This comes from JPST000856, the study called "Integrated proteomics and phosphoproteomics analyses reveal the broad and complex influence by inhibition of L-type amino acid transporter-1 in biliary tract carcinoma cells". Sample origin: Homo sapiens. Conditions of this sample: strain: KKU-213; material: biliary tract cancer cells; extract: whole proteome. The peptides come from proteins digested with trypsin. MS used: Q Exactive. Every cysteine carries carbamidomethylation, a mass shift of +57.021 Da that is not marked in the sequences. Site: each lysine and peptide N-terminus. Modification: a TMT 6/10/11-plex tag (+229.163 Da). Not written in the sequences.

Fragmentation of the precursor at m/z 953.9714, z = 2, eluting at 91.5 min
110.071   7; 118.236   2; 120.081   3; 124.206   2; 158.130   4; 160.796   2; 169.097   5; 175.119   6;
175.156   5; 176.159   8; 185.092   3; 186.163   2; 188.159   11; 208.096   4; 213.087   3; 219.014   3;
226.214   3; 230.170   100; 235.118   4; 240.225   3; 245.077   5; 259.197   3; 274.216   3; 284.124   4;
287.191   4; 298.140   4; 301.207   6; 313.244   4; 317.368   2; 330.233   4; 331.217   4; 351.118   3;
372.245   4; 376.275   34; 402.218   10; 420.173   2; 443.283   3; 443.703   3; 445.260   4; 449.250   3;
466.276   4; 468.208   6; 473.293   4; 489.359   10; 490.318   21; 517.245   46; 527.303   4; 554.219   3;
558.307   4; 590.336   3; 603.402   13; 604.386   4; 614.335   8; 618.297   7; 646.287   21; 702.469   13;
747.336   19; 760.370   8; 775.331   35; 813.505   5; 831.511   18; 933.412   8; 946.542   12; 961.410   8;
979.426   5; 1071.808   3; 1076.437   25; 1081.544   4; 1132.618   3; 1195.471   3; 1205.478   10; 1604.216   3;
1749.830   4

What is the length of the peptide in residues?
Residues: 12.

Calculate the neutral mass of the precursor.
The value is 1905.928 Da, the product of (m/z − 1.00728) and 2.

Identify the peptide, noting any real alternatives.
GDDEEWN[Deamidated]EVLNK
Probability: 0.99

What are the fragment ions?
230.170 (intact tag), 517.245 (b3), 775.331 (b5), 376.275 (y1), 1076.437 (b7), 490.318 (y2), 646.287 (b4), 747.336 (a5), 831.511 (y5), 603.402 (y3), 702.469 (y4), 946.542 (y6), 402.218 (b2), 1205.478 (b8), 961.410 (b6), 933.412 (a6), 618.297 (a4), 813.505 (y5-H2O), 245.077 (internal DE), 473.293 (y2-NH3), 287.191 (b1), 1132.618 (y7), 259.197 (a1)